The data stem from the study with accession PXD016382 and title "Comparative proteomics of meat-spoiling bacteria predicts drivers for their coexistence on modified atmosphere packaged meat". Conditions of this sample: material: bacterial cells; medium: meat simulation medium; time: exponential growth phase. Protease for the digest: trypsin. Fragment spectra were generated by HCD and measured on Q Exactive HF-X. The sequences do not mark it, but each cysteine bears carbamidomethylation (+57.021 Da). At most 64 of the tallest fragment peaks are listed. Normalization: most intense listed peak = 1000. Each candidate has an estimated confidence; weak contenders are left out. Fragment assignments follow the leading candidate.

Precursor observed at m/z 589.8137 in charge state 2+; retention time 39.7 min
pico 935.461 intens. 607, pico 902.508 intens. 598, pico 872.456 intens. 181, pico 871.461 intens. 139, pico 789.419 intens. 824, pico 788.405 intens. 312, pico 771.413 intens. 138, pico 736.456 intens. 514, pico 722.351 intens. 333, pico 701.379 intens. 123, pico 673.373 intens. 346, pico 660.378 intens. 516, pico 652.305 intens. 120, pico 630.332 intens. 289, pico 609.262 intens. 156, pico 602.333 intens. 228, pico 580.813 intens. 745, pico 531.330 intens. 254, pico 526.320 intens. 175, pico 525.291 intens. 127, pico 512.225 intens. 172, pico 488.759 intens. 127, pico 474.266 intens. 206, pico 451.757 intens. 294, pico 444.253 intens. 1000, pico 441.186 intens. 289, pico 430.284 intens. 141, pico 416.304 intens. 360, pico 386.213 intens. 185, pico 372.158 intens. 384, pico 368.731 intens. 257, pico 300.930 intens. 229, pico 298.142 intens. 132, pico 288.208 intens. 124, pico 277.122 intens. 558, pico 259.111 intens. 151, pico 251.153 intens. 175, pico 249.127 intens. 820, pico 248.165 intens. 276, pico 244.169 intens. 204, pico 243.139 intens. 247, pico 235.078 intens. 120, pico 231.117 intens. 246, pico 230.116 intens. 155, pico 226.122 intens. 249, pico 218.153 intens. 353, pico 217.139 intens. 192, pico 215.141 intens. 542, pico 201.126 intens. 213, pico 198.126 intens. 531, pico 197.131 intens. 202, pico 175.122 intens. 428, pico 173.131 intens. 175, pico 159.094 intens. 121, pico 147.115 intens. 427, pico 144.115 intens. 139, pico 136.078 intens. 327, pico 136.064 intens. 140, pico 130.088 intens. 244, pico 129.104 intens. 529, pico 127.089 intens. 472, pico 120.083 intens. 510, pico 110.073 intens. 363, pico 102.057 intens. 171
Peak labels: 147.115 is y1 | 416.304 is y3 | 531.330 is y4 | 660.378 is y5 | 789.419 is y6 | 902.508 is y7 | 451.757 is y7^2 | 525.291 is y8^2 | 277.122 is b2 | 129.104 is y1-18 | 130.088 is y1-17 | 771.413 is y6-18 | 386.213 is y6-18^2 | 259.111 is b2-18 | 102.057 is a1 | 249.127 is a2 | 580.813 is precursor-18^2 | 120.083 is immonium F
Proposed sequence: EFLEEDLRK
Assignment confidence: 99%
Close rivals: none
PTMs: none
Chemical formula: C52H83N13O18
Theoretical neutral mass: 1177.5979 Da
Mass error: +12.7 ppm
Bond coverage: 7 of 8
Protein: Ktr system potassium uptake protein D (ktrD, A0A1D2K2F8)
Protein positions: 348-356
Species: Brochothrix thermosphacta